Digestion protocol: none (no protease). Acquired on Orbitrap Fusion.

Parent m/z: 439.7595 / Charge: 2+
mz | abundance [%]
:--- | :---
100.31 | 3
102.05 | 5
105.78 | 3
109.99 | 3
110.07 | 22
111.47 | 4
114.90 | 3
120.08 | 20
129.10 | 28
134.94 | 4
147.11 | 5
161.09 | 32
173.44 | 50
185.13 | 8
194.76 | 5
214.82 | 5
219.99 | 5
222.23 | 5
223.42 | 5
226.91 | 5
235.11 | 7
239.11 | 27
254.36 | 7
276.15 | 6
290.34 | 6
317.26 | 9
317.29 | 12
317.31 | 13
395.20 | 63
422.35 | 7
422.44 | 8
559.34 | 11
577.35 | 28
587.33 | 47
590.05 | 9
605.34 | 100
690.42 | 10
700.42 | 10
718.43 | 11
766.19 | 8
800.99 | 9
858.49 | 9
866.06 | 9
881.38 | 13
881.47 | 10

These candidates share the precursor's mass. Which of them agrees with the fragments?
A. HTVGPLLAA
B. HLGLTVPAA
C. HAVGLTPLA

A; HTVGPLLAA. In terms of matched b and y ions, the counts are 5 for A, 2 for B and 0 for C.

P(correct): 95%
Ions assigned: 110.07 -> Imm-H, 161.09 -> y2, 185.13 -> int. LA, 239.11 -> b2, 395.20 -> b4, 577.35 -> a6, 587.33 -> b6-H2O, 605.34 -> b6, 700.42 -> b7-H2O, 718.43 -> b7